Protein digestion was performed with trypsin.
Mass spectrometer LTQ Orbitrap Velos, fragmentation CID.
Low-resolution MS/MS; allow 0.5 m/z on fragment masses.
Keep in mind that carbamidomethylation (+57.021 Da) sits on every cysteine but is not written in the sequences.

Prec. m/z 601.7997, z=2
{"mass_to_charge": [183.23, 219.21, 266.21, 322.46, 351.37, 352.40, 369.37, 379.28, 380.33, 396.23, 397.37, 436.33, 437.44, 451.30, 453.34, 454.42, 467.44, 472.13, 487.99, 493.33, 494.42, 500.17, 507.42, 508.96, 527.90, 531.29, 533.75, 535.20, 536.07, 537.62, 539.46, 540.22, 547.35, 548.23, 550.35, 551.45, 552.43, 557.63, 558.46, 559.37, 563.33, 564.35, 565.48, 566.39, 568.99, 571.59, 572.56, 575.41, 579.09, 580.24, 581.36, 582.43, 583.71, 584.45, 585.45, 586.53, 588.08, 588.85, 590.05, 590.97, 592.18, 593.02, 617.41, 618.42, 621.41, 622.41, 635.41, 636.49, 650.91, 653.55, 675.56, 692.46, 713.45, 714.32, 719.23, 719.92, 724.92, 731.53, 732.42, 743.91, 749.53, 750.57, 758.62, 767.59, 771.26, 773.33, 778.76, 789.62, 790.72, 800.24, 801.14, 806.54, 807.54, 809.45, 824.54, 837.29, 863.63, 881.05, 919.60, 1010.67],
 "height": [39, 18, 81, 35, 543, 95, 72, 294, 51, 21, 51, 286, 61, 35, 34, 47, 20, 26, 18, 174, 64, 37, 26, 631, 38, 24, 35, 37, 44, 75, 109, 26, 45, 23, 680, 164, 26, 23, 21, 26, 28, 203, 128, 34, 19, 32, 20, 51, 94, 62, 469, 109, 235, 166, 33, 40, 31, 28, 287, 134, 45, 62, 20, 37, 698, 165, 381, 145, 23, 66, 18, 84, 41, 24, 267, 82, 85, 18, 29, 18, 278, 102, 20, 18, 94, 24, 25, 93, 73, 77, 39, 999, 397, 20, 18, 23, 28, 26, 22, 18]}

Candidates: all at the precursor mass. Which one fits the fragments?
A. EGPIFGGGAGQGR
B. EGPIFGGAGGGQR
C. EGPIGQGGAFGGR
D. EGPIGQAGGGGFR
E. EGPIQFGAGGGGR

EGPIGQAGGGGFR, choice D. Per candidate, the matched b and y ions number 6 for A, 5 for B, 13 for C, 18 for D and 8 for E.

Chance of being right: 99%
Ions assigned: b3-H2O = 266.21, a4 = 369.37, y3 or b4-H2O = 379.28, b4 = 397.37, y4 or b5-H2O = 436.33, b5 = 454.42, y5 = 493.33, y5 isotope = 494.42, y11++ = 508.96, y6 = 550.35, y6 isotope = 551.45, b6-H2O = 564.35, y7 = 621.41, y7 isotope = 622.41, b7-H2O = 635.41, b7-H2O isotope = 636.49, b7 = 653.55, b8-H2O = 692.46, y8-NH3 = 732.42, y8 = 749.53, y8 isotope = 750.57, y9 = 806.54, y9 isotope = 807.54, b10 = 824.54, y10 = 919.60